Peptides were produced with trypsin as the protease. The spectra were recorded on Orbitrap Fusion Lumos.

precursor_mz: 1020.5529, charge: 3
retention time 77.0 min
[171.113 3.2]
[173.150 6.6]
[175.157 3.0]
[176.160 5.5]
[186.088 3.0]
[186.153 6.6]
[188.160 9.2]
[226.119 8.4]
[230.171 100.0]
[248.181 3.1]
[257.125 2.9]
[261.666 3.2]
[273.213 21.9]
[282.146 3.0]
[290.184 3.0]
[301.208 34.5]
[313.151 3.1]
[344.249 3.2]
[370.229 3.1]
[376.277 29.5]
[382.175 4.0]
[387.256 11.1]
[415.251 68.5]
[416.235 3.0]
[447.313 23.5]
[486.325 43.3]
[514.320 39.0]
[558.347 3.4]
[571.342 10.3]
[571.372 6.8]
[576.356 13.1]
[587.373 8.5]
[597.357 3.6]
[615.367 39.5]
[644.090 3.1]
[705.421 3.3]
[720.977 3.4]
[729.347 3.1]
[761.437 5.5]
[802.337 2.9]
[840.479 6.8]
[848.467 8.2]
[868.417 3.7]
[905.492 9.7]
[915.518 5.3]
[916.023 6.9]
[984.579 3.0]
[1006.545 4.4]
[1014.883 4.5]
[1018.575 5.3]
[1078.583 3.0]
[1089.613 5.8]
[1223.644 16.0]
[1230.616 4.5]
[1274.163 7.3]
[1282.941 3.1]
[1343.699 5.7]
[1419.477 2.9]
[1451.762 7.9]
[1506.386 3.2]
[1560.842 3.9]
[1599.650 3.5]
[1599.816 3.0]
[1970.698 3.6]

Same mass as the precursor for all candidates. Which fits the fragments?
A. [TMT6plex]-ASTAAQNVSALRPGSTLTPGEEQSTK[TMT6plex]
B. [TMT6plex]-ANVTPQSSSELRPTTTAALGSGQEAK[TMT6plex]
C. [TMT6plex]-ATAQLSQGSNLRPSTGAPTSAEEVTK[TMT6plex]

B
Matched ions (b and y): 2 for A, 17 for B and 3 for C.

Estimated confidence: secure
Peaks accounted for:
  230.171 intact tag
  415.251 b2
  486.325 a3
  615.367 b4
  514.320 b3
  301.208 b1
  376.277 y1
  447.313 y2
  273.213 a1
  576.356 y3
  387.256 a2
  905.492 y7
  587.373 a4
  226.119 internal-PQ
  848.467 y6
  916.023 y16(2+) 13C
  840.479 b6
  1089.613 y9
  1343.699 b11
  761.437 y5
  1018.575 y8
  915.518 y16(2+)
  1014.883 prec-17(3+)
  1230.616 b10
  1560.842 y14
  597.357 b4-18
  558.347 y3-18
  171.113 internal-LG
  313.151 internal-PQS
  186.088 internal-GQ